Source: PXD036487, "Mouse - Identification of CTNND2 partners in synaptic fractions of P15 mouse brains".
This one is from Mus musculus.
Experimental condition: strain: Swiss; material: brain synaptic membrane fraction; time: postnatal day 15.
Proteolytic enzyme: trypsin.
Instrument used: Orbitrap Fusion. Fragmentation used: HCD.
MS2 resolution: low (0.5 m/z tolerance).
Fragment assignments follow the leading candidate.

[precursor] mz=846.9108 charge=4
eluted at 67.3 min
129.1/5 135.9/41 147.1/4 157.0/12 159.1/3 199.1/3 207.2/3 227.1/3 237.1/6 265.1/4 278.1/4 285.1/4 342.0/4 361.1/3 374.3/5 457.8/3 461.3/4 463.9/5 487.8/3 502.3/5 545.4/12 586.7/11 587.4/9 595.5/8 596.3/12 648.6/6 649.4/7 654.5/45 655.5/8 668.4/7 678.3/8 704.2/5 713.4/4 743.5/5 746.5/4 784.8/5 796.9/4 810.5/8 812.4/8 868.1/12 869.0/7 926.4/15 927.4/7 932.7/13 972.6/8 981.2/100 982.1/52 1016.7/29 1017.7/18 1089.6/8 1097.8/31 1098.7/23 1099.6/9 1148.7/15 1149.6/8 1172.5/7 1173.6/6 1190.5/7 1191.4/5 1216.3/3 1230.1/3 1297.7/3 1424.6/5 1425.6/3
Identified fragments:
ion	m/z
y1 +K	147.1
y3 +NL	374.3
y4 +S	461.3
y14 2+	810.5
y15 2+ +D	868.1
y16 2+ +E	932.7
y17 2+ +P	981.2
y17 3+	654.5
y18 2+ +A	1016.7
y19 2+ +Y	1097.8
y20 2+ +T	1148.7
y21 2+ +Y	1230.1
b4	502.3
b5 +F	649.4
b6 +Y	812.4
b7 +N	926.4
b7 2+	463.9
b8 2+ +Y	545.4
b9 +T	1190.5
b11 +YA	1424.6
y7-H2O	743.5
b9-H2O	1172.5
b9-H2O 2+	586.7
immonium Y	135.9
b7 13C	927.4
b9 13C	1191.4
b11 13C	1425.6
Candidate peptides:
* RTPM(ox)FYNYTYAPEDTEVLRPYSNVSNLK (99%)
Calculated mass: 3383.6132 Da | Share of listed intensity explained: 59% | Cleavages seen: 14 of 27 | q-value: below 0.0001 | Protein: Myotubularin-related protein 5 (Sbf1, Q6ZPE2) | Position in protein: 1563-1590 | Organism: Mus musculus | Neutral mass: 3383.614 Da | Residues whose order the peaks leave open: R1-M4, T15-V24, N26-L27